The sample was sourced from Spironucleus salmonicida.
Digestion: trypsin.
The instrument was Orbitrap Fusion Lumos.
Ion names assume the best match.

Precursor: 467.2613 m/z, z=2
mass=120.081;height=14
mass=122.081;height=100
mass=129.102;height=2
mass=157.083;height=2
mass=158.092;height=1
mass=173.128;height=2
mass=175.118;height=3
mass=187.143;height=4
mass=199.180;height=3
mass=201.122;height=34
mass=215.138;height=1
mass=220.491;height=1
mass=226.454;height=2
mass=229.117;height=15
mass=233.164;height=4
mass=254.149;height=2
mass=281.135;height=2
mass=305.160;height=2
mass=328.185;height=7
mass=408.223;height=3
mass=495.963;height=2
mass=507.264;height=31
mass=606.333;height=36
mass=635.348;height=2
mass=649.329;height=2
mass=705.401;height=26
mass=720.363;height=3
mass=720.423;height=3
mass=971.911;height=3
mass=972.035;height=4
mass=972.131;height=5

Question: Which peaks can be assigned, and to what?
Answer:
- y1, 175.12
- y4, 507.26
- y5, 606.33
- y6, 705.40
- b2, 229.12
- b3, 328.19
- y1-NH3, 158.09
- y2-NH3, 305.16
- a2, 201.12
- immonium F, 120.08

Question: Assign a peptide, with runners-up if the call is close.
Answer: DIVVGQFR
Confidence in the match: 99%

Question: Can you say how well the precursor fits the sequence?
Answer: Calculation gives m/z 467.2613, hence an error of +0.1 ppm.

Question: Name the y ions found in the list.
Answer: y1, y4, y5 and y6.